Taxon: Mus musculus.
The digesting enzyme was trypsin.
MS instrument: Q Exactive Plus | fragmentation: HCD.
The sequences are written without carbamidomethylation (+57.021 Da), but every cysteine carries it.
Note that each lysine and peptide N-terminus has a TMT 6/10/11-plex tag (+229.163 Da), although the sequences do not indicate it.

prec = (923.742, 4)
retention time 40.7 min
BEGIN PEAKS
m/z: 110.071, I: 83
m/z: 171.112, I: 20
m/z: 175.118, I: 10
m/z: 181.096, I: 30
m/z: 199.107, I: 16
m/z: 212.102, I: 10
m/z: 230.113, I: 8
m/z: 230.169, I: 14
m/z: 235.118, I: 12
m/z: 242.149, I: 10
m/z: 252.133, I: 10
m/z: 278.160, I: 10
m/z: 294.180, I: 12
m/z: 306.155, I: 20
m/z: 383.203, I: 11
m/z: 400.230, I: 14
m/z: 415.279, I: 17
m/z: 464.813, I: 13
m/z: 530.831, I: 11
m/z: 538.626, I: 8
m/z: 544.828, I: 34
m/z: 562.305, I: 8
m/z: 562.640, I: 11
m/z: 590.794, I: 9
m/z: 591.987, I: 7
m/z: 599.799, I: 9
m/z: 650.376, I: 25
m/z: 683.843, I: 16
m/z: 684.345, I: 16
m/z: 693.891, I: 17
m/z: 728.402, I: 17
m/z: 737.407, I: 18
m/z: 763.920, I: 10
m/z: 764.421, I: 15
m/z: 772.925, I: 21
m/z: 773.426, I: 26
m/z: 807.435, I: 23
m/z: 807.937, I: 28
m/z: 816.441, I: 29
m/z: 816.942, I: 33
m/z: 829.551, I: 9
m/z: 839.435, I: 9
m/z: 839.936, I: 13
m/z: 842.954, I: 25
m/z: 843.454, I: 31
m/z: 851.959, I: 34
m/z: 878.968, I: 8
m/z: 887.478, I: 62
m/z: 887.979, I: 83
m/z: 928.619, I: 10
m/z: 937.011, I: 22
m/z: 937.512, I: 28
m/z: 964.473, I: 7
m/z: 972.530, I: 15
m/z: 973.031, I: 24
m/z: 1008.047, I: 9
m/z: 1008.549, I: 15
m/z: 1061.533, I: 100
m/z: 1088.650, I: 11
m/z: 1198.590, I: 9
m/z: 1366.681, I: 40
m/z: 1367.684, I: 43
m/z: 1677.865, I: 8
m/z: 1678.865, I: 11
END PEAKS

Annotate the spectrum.
1061.533 (y9); 110.071 (Imm-H); 887.979 (b13++ 13C); 887.478 (b13++); 1367.684 (y12 13C); 1366.681 (y12); 544.828 (b5++); 851.959 (b12++); 816.942 (b11++ 13C); 843.454 (b12-NH3++); 181.096 (internal PT-H2O); 816.441 (b11++); 937.512 (b14++ 13C); 807.937 (b11-H2O++ 13C); 773.426 (b10++ 13C); 842.954 (b12-H2O++); 650.376 (b7++); 973.031 (b15++ 13C); 807.435 (b11-H2O++); 937.011 (b14++); 772.925 (b10++); 306.155 (internal PAH); 171.112 (internal AV); 737.407 (b9++); 693.891 (b8++); 728.402 (b9-H2O++); 415.279 (b3++); 684.345 (y12++ 13C); 683.843 (y12++); 199.107 (internal PT); 972.530 (b15++); 1008.549 (b16++ 13C); 764.421 (b10-H2O++ 13C); 400.230 (y3); 230.169 (tag ion); 839.936 (y15++ 13C); 464.813 (b4++); 235.118 (internal HP); 383.203 (y3-NH3); 1678.865 (y15 13C); 1088.650 (b5); 175.118 (y1); 212.102 (internal PN); 242.149 (internal AAV); 928.619 (b4); 763.920 (b10-H2O++); 590.794 (y10-H2O++); 1198.590 (y10); 599.799 (y10++); 829.551 (b3); 1008.047 (b16++); 839.435 (y15++); 230.113 (internal TQ); 878.968 (b13-NH3++); 1677.865 (y15); 964.473 (y8)

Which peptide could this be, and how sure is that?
{"LKEVCPNSSASAAVAAPTLPAHPSTFTQPQR": 0.99}

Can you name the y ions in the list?
y1, y3, y8, y9, y10, y12 and y15.

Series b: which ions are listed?
b3, b4, b5, b7, b8, b9, b10, b11, b12, b13, b14, b15 and b16.

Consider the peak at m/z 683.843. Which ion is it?
The signal at m/z 683.843 corresponds to y12++, namely the last 12 residues (PAHPSTFTQPQR), charge 2+.

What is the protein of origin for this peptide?
Tyrosine-protein kinase ZAP-70 (Zap70, P43404), residues 250 to 280.